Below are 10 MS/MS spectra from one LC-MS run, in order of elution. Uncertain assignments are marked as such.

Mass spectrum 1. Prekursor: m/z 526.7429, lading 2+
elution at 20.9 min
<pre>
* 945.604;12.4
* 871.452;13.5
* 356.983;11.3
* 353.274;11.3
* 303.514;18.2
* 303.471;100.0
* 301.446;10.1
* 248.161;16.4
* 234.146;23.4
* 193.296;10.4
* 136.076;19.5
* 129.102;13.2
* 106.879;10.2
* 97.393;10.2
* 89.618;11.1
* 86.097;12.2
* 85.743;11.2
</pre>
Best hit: none found

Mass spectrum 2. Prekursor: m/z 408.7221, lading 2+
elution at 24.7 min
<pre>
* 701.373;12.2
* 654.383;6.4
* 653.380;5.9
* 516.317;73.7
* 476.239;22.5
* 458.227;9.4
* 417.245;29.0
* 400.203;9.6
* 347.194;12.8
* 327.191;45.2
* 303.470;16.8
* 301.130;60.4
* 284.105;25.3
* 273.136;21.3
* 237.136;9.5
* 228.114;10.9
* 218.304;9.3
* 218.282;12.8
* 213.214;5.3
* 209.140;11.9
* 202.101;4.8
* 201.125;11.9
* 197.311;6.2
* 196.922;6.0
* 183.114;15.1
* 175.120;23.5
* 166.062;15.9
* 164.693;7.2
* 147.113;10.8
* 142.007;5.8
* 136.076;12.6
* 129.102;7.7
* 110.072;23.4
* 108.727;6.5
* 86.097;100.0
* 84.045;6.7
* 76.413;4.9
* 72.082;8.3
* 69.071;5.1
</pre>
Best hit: none found

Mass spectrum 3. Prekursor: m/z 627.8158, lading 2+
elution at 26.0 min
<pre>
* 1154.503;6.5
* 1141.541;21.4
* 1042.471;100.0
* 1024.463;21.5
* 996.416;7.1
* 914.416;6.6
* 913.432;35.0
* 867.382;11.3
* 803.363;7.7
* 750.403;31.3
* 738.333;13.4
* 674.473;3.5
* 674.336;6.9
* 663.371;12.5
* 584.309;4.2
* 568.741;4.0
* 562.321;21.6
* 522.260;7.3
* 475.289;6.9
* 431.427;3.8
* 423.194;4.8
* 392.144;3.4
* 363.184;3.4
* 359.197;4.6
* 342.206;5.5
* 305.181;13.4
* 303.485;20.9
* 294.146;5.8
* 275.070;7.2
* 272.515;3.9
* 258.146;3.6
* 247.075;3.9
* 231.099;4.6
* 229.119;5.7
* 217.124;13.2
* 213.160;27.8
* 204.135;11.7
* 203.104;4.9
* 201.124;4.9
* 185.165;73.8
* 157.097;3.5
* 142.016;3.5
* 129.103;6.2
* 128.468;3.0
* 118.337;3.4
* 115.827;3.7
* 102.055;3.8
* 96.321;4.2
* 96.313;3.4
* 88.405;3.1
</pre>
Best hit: none found
Part of the spectrum fits: VGTEESEVEM(+15.99)K [z=2] - b2 157.10, b3 258.15, y2 294.15, y3 423.19, y4 522.26, y6 738.33, y7 867.38, y8 996.42

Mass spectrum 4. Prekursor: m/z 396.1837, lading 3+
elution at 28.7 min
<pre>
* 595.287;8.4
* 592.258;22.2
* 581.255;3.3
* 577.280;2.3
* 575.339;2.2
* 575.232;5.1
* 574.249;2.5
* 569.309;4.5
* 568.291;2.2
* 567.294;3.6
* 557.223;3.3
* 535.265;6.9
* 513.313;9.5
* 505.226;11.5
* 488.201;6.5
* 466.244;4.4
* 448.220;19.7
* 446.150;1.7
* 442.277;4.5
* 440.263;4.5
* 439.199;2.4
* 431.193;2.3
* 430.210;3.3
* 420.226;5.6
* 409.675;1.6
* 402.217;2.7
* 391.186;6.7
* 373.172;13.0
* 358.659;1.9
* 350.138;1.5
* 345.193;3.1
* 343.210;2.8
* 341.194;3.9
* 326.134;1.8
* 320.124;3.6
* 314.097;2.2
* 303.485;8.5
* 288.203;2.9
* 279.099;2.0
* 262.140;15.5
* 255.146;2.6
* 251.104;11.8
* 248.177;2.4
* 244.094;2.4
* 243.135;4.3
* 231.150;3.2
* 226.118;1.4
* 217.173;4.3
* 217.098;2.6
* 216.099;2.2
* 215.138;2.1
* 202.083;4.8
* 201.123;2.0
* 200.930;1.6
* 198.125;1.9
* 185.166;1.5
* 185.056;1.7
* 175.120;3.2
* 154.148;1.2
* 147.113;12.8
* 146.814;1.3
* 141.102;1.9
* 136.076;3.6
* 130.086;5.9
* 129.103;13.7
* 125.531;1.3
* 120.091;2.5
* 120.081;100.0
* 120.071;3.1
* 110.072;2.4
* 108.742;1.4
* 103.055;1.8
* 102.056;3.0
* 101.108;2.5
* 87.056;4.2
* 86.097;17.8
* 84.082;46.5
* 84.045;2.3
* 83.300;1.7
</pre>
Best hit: none found

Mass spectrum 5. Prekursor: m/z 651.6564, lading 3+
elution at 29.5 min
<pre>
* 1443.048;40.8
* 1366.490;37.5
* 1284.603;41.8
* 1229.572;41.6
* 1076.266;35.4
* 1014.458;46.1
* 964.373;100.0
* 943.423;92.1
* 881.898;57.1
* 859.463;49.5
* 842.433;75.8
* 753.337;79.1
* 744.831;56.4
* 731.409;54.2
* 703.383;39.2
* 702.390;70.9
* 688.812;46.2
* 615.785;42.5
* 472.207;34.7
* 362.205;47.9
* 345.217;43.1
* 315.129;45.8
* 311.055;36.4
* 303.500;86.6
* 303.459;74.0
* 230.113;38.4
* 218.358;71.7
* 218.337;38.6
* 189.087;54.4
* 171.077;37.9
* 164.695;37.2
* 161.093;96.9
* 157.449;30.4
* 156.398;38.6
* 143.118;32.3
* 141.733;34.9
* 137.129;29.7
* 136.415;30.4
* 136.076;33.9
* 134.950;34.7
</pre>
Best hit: unknown

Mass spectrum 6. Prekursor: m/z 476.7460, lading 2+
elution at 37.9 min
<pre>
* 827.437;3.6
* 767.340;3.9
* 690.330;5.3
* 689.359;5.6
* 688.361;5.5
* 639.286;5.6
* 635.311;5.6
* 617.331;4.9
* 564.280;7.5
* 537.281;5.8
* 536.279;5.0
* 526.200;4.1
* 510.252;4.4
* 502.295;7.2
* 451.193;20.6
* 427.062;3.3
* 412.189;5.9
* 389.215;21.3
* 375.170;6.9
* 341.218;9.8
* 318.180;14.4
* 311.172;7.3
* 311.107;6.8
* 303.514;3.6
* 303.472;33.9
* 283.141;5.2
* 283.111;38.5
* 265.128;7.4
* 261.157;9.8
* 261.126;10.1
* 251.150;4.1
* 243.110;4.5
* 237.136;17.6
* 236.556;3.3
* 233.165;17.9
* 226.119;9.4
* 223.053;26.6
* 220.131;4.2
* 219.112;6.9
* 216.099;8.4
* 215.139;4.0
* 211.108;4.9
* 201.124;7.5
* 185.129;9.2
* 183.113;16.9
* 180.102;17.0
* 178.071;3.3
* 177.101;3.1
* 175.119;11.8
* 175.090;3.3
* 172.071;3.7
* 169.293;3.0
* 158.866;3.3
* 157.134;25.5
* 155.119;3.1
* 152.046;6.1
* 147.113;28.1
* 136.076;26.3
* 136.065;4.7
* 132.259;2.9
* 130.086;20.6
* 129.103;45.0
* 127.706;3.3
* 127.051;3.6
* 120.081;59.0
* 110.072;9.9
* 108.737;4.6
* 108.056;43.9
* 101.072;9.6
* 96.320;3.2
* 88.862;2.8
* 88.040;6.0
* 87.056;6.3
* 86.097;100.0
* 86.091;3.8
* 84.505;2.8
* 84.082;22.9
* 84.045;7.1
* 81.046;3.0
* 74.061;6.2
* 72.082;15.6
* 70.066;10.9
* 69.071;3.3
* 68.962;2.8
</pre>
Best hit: no confident match

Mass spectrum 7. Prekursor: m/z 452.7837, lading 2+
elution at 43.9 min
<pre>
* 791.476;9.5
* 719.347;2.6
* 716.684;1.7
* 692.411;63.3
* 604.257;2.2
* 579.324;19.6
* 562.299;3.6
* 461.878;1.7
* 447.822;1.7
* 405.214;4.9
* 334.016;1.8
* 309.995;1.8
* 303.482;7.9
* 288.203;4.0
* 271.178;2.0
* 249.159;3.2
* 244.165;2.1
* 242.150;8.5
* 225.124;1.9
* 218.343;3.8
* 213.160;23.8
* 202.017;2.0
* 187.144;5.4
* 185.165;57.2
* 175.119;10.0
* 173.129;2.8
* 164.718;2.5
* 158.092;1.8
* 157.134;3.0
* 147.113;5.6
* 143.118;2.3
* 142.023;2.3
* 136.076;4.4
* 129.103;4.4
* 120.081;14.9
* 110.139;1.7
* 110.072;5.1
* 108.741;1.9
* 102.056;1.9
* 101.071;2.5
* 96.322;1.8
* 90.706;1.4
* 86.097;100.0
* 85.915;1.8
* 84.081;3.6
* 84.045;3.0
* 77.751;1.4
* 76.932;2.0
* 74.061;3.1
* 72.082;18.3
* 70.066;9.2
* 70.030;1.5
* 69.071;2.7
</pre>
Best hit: IVLQYIR - good
Molecular formula: C43H73N11O10
Precursor mass error: -1.5 ppm
Matched peaks:
86.10	L/I immonium
692.41	y5
185.17	a2
213.16	b2
579.32	y4
72.08	V immonium
175.12	y1
791.48	y6
242.15	internal LQ
405.21	internal LQY
136.08	Y immonium
288.20	y2
562.30	y4-NH3
84.05	Q-NH3 immonium
101.07	Q immonium
271.18	y2-NH3
158.09	y1-NH3

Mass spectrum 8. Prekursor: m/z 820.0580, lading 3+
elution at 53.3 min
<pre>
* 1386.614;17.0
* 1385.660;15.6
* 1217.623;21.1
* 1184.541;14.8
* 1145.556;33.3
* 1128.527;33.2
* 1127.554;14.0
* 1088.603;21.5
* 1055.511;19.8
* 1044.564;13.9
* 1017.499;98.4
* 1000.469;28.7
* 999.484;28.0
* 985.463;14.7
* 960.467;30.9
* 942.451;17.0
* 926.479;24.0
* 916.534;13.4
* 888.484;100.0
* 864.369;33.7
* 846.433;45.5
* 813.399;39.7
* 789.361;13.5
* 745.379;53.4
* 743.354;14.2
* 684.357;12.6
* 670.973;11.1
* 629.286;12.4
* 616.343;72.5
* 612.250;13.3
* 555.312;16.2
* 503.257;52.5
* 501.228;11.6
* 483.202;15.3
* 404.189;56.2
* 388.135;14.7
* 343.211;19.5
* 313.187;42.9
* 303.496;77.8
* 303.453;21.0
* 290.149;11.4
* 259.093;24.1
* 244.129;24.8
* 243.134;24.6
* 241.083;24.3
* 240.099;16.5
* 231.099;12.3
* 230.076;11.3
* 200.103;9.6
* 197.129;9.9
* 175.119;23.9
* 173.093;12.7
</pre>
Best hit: not identified

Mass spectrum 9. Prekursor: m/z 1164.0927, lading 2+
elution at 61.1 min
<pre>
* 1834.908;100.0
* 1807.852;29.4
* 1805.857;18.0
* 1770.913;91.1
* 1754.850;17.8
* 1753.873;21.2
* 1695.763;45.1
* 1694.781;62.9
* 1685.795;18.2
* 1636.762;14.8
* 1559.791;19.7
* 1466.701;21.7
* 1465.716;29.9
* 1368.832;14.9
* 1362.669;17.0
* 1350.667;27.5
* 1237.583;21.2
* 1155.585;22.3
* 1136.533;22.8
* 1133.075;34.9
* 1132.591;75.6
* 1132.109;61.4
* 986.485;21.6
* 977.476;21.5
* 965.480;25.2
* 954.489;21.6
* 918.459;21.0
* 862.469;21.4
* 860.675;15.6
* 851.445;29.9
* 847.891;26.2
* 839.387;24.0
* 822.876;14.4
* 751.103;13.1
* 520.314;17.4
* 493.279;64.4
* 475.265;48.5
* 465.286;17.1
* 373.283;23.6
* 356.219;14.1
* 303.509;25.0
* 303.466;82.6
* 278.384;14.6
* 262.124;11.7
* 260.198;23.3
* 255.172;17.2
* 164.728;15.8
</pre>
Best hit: unassigned

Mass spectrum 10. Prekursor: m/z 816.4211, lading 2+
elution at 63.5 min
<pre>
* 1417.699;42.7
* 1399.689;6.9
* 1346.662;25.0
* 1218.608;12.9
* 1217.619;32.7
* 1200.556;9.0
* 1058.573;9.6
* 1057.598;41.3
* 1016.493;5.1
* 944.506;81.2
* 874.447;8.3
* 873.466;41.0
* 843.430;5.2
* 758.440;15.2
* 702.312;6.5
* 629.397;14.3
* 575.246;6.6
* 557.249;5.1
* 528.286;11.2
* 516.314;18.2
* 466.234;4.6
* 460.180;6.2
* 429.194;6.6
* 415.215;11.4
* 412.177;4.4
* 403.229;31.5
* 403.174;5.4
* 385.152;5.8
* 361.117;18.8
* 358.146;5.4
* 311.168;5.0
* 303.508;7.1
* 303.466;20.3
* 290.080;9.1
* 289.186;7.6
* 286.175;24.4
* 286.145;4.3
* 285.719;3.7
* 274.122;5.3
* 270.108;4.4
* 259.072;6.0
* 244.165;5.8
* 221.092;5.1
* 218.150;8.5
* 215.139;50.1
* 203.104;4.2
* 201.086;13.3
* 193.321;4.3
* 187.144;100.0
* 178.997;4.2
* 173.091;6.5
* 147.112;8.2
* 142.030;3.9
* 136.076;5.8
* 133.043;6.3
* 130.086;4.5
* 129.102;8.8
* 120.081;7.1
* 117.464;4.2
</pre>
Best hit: no reliable match

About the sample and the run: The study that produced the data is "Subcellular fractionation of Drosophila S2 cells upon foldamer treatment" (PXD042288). Sample organism: Drosophila melanogaster. The study examines how synthetic foldamers that mimic double-stranded DNA affect the chromatin-bound proteome, with a focus on interference with the origin recognition complex. Drosophila cells were grown with 10 µM foldamer or without foldamer for 48 h, then separated into subcellular fractions for proteomic comparison. Sample details: material: cultured cells; medium: Schneider's Drosophila medium; time: 48 h. The enzyme used for digestion was trypsin. The instrument was Q Exactive HF, and the fragmentation method was HCD.